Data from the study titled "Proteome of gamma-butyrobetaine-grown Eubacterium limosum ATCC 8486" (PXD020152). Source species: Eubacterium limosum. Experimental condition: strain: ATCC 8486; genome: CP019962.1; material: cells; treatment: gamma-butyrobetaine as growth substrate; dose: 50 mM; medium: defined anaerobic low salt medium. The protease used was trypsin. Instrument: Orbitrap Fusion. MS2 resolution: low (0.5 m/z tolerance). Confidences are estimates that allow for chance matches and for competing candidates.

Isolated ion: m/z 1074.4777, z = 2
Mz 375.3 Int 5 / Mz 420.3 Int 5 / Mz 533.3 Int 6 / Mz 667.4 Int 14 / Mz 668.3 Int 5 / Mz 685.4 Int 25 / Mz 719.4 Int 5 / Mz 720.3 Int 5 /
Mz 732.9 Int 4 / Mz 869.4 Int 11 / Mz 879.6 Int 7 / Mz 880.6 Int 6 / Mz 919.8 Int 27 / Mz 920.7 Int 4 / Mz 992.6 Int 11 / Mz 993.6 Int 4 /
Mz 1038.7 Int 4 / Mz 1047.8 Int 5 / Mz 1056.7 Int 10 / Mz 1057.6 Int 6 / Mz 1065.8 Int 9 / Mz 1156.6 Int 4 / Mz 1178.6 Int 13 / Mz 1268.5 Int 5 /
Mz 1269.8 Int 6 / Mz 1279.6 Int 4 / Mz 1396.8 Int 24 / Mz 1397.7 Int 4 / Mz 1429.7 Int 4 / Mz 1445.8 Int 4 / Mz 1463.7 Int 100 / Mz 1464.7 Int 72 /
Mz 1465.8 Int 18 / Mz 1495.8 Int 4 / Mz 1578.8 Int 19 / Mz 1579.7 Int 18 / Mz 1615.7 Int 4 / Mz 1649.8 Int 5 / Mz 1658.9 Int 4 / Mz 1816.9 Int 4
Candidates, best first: {"FYTSADPSTGELC(cam)GEISGEK": "99%"}
Formula: C91H138N22O36S
Explained intensity: 76%
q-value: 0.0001
Neutral mass: 2146.941 Da
Order not shown by the fragments: F1-Y2, T3-S4, P7-S8, G10-E11, G14-E15, S17-K20
Fragment annotation: 420.3 = y4, 533.3 = y5, 719.4 = y7, 879.6 = y8, 992.6 = y9, 1178.6 = y11, 1279.6 = y12, 1463.7 = y14, 1578.8 = y15, 1649.8 = y16, 919.8 = y18^2+, 685.4 = b6, 869.4 = b8, 1156.6 = b11, 1269.8 = b12, 1429.7 = b13, 1615.7 = b15, 1445.8 = y14-18, 667.4 = b6-18, 1065.8 = parent-18^2+, 993.6 = y9 isotope, 1464.7 = y14 isotope, 1579.7 = y15 isotope